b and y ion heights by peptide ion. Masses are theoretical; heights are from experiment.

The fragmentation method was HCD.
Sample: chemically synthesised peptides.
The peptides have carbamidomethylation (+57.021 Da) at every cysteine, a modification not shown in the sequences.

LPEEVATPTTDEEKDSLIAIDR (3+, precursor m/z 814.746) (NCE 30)
175.119 14 y1
211.144 17 b2
290.146 5 y2
340.187 11 b3
403.230 5 y3
469.229 20 b4
474.267 16 y4
515.798 7 y9++
568.298 12 b5
580.320 4 y10++
587.351 12 y5
639.335 7 b6
644.841 4 y11++
700.435 5 y6
702.354 3 y12++
740.383 7 b7
752.878 7 y13++
787.467 14 y7
803.402 6 y14++
828.386 3 b15++
851.928 100 y15++
902.452 60 y16++
937.971 58 y17++
938.483 45 b9
987.505 26 y18++
1030.589 9 y9
1052.026 24 y19++
1116.547 22 y20++
1159.632 7 y10
1165.074 4 y21++
1283.600 1 b12
1288.674 5 y11
1403.701 4 y12
1412.643 1 b13
1504.749 3 y13
1605.797 2 y14
1702.849 7 y15

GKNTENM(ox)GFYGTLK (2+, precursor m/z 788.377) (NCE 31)
147.113 52 y1
186.124 100 b2
260.197 42 y2
300.167 42 b3
361.245 23 y3
401.214 25 b4
418.266 61 y4
530.257 18 b5
581.329 65 y5
638.798 4 y11++
644.300 7 b6
728.398 21 y6
785.419 78 y7
932.455 30 y8
995.425 19 b9
1046.498 70 y9
1158.488 17 b10
1175.540 36 y10
1276.588 42 y11
1316.558 6 b12
1390.631 34 y12
1429.642 6 b13

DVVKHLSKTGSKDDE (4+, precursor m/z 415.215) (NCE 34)
148.060 48 y1
215.103 40 b2
263.087 14 y2
290.166 9 b5++
314.171 2 b3
376.159 5 y7++
406.198 30 y11+++
440.206 13 y8++
448.897 18 y12+++
454.272 3 b8++
465.925 9 b13+++
481.919 49 y13+++
483.722 16 y9++
504.267 5 b14+++
506.209 17 y4
514.942 7 y14+++
540.264 22 y10++
576.822 3 b11++
579.325 4 b5
593.241 18 y5
608.794 100 y11++
640.870 3 b12++
650.263 48 y6
672.841 22 y12++
692.409 2 b6
722.376 5 y13++
751.310 46 y7
879.405 6 y8
966.437 25 y9
1079.521 10 y10

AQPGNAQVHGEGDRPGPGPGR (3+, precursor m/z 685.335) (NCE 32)
200.103 16 b2
397.225 5 y8++
576.281 7 y12++
637.342 6 y7
644.811 6 y13++
694.345 7 y14++
758.374 5 y15++
793.893 8 y16++
850.914 4 y17++
879.425 8 y18++
927.951 100 y19++
1387.682 3 y14

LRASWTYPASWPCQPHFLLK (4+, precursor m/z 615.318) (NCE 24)
147.113 5 y1
260.197 3 y2
358.198 5 b6++
373.281 2 y3
380.539 2 y9+++
439.730 8 b7++
488.256 5 b8++
521.779 2 y8++
527.606 100 y13+++
567.291 3 b10++
570.305 46 y9++
581.961 9 y14+++
614.341 5 b5
663.345 11 y10++
706.861 14 y11++
715.389 50 b6
742.379 11 y12++
754.461 9 y6
790.906 99 y13++
872.437 4 y14++
878.452 45 b7
1139.603 18 y9

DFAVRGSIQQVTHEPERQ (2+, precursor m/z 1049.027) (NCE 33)
147.076 9 y1
263.103 9 b2
303.178 14 y2
334.140 11 b3
529.273 41 y4
589.309 7 b5
658.315 9 y5
754.876 3 y13++
784.894 7 b14++
795.374 7 y6
896.422 11 y7
917.980 3 y16++
974.505 4 b9
975.993 16 b17++
991.514 100 y17++
995.490 4 y8
1102.564 3 b10
1201.632 3 b11
1508.745 4 y13
1568.782 4 b14

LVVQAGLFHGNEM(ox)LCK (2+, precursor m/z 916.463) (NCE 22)
213.160 10 b2
307.143 23 y2
440.287 11 b4
511.324 15 b5
567.263 11 y4
681.429 14 b7
696.824 30 y12++
760.853 49 y13++
810.387 100 y14++
828.498 24 b8
843.411 25 b15++
859.921 9 y15++
867.370 55 y7
965.557 35 b9
1004.429 68 y8
1151.497 36 y9
1321.603 34 y11
1392.640 14 y12